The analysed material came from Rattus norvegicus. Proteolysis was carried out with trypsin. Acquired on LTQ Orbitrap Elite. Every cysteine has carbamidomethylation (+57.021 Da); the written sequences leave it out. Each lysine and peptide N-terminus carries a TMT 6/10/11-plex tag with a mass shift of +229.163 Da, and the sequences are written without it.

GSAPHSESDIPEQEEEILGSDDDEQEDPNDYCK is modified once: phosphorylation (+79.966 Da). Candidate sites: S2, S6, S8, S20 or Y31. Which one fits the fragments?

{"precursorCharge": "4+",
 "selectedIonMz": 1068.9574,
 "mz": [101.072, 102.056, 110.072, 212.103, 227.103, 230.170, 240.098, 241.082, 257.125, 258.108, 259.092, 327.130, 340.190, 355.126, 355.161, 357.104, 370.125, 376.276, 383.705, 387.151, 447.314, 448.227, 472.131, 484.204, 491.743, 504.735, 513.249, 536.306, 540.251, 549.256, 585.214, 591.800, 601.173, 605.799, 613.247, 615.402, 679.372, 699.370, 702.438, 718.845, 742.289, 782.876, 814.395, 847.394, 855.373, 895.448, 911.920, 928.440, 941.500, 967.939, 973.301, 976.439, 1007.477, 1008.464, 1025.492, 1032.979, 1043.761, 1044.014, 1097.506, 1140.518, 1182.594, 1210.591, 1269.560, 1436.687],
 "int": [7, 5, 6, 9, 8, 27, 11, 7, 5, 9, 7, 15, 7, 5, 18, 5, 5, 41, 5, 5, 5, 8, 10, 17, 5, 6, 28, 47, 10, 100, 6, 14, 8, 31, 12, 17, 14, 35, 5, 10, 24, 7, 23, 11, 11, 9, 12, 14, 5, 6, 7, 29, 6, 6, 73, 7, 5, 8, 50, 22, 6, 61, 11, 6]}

The modified site is S20, giving GSAPHSESDIPEQEEEILGS[Phospho]DDDEQEDPNDYCK. Localization to S20 is in line with y6++ at 513.249, y3 at 699.370 and y6 at 1025.492; localization to Y31 is not. Supporting ion data: b9++ at 549.256, b9 at 1097.506 and b10 at 1210.591. Fit: S20, not S8. For b9++ at 549.256, b9 at 1097.506 and b10 at 1210.591, S20 gives a match and placement on S6 gives none.

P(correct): 99%
What each peak is:
* 376.276 = y1
* 536.306 = y2
* 699.370 = y3
* 814.395 = y4
* 928.440 = y5
* 1025.492 = y6
* 513.249 = y6++
* 1140.518 = y7
* 1269.560 = y8
* 679.372 = b5
* 340.190 = b5++
* 383.705 = b6++
* 895.448 = b7
* 448.227 = b7++
* 491.743 = b8++
* 1097.506 = b9
* 549.256 = b9++
* 1210.591 = b10
* 605.799 = b10++
* 1436.687 = b12
* 718.845 = b12++
* 782.876 = b13++
* 847.394 = b14++
* 911.920 = b15++
* 976.439 = b16++
* 1032.979 = b17++
* 1007.477 = y6-H2O
* 1008.464 = y6-NH3
* 504.735 = y6-NH3++
* 540.251 = b9-H2O++
* 1182.594 = a10
* 212.103 = int. PN
* 227.103 = int. PE
* 240.098 = int. EQ-H2O
* 241.082 = int. EE-H2O
* 258.108 = int. EQ
* 259.092 = int. EE
* 327.130 = int. DPN
* 355.161 = int. PEQ
* 387.151 = int. EQE
* 484.204 = int. PEQE
* 613.247 = int. PEQEE
* 742.289 = int. PEQEEE
* 101.072 = immonium Q
* 102.056 = immonium E
* 110.072 = immonium H
* 230.170 = intact tag